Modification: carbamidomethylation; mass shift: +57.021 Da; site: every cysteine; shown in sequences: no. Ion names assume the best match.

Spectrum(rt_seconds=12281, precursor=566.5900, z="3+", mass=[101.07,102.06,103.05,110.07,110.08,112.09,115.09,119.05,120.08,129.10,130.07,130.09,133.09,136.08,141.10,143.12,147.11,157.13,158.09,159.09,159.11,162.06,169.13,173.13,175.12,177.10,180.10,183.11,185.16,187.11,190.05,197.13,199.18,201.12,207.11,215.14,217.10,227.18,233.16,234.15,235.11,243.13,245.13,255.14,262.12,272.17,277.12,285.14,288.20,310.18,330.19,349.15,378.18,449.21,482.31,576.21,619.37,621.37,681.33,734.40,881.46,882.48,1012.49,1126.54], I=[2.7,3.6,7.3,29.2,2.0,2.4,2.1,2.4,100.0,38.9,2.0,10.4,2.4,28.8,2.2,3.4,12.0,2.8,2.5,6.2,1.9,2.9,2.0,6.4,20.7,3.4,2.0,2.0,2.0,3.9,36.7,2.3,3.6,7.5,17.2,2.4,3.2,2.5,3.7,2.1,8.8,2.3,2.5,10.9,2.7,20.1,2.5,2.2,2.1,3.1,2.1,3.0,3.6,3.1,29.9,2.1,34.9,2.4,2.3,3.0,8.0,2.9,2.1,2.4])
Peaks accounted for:
m/z 110.07: immonium H
m/z 112.09: immonium R-NH3
m/z 120.08: immonium F
m/z 158.09: y1-NH3
m/z 175.12: y1
m/z 207.11: internal FS-CO
m/z 217.10: internal FS-H2O
m/z 235.11: internal FS
m/z 255.14: y2-NH3
m/z 262.12: internal FN
m/z 272.17: y2
m/z 310.18: y5^2+
m/z 349.15: internal SFN
m/z 482.31: y4
m/z 619.37: y5
m/z 734.40: y6
m/z 881.46: y7
m/z 1012.49: y8
m/z 1126.54: y9
Peptide candidates:
1. [Carbamyl]-M[Oxidation]FSFNMFDHPIPR	very likely, 90%
2. [Carbamyl]-MFSFNM[Oxidation]FDHPIPR	long shot, 10%
The doubt is over which residue is modified.
Molecular formula: C77H108N20O20S2; Protein: Ubiquitin recognition factor in ER-associated degradation protein 1 (UFD1, Q92890); Location: 1-13

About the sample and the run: Sample organism: Homo sapiens. Sample conditions: material: primary fibroblasts; treatment: untreated control; extract: cytoplasmic fraction; method: LC-MS/MS data-dependent, Q Exactive, label-free. Enzyme: trypsin. Fragmentation was done with HCD.